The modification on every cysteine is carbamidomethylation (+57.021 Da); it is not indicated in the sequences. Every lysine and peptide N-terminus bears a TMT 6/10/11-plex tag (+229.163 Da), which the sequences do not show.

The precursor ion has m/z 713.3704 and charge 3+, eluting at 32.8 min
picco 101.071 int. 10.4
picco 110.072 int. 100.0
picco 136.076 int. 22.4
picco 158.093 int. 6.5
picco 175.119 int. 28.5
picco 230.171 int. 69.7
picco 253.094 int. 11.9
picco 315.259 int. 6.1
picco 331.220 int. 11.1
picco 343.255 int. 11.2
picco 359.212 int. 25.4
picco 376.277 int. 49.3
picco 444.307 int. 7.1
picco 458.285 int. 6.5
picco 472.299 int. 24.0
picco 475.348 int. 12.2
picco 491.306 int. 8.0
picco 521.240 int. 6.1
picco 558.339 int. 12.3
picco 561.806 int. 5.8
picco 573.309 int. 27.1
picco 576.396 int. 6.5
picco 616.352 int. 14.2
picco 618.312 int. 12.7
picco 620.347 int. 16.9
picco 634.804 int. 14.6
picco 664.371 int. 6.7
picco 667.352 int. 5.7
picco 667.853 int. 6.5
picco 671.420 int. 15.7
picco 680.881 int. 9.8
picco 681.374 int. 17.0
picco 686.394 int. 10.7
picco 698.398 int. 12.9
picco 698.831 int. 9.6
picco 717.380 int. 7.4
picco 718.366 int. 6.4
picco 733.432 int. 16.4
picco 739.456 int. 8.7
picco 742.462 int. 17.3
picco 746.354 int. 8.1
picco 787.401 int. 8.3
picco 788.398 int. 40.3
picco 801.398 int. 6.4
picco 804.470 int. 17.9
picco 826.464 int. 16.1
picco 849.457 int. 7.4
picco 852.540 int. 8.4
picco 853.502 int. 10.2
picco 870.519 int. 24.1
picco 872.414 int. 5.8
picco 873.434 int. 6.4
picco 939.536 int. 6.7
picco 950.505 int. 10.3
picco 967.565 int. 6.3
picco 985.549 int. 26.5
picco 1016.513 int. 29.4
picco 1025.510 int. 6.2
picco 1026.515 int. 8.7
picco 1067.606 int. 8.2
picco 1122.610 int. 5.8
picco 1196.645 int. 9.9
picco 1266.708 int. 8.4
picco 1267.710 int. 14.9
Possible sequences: {"ITGDGDIDHDQALAQAIR": "99%"}
PTMs: only the fixed ones
Formula: C87[13C]4H149N26[15N]O32
Backbone bonds with an ion: 11 of 17
Cleavage: one end was not made by the enzyme
Order taken from the database: G3-D4, G5-D6, I7-D8, A14-I17
Fragment ions: imm(H) 110.072, intact tag 230.171, b6+ 788.398, b8+ 1016.513, y1+ 175.119, y9+ 985.549, y8+ 870.519, y7+ 742.462, y6+ 671.420, b10++ 634.804, b4+ 616.352, y5+ 558.339, b1+ 343.255, imm(Q) 101.071, y8-NH3+ 853.502, b11++ 698.831, b2+ 444.307, y12-NH3++ iso1 667.853, y1-NH3+ 158.093, a1+ 315.259, y10+ 1122.610, y10++ 561.806, y12-NH3++ 667.352

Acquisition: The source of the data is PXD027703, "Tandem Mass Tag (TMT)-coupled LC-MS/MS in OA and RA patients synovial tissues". The biological material was derived from Homo sapiens. Sample details: run type: fraction series; material: synovial tissue; mixed groups: rheumatoid arthritis pools and osteoarthritis pools; extract: high pH reversed-phase peptide fraction. Protease used: trypsin. For these measurements the instrument was Q Exactive and fragmentation was done by HCD.